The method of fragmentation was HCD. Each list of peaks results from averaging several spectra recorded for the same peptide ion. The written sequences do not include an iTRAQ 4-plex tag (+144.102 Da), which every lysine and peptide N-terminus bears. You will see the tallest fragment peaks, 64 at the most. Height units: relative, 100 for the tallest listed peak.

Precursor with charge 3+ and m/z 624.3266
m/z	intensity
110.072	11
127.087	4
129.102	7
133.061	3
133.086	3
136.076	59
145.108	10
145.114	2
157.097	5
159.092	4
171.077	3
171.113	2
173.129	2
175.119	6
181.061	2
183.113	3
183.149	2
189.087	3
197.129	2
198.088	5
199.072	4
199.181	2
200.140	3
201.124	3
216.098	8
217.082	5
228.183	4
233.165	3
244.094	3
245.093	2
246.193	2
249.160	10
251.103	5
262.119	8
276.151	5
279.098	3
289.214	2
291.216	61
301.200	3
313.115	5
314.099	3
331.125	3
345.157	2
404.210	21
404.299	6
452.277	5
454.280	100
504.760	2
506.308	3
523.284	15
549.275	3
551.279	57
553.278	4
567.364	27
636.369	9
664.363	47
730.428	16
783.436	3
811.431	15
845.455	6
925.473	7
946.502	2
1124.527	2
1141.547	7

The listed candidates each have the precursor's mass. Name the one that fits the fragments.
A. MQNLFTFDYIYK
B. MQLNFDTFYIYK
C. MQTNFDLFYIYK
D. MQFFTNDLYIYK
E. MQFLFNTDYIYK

Option E. Matching the b and y ions to the spectrum gives 8 for A, 7 for B, 7 for C, 8 for D and 13 for E.

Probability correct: 0.99
Fragment ions: {"136.076": "Imm-Y", "145.108": "whole tag", "189.087": "int TD-CO", "198.088": "int NT-H2O", "199.072": "int TD-H2O", "216.098": "int NT", "217.082": "int TD", "251.103": "int DY-CO", "262.119": "int FN", "276.151": "b1", "279.098": "int DY", "291.216": "y1", "313.115": "int NTD-H2O", "331.125": "int NTD", "404.210": "b2", "454.280": "y2", "523.284": "a3", "551.279": "b3", "567.364": "y3", "636.369": "a4", "664.363": "b4", "730.428": "y4", "783.436": "a5", "811.431": "b5", "845.455": "y5", "925.473": "b6", "946.502": "y6", "1124.527": "b8-NH3", "1141.547": "b8"}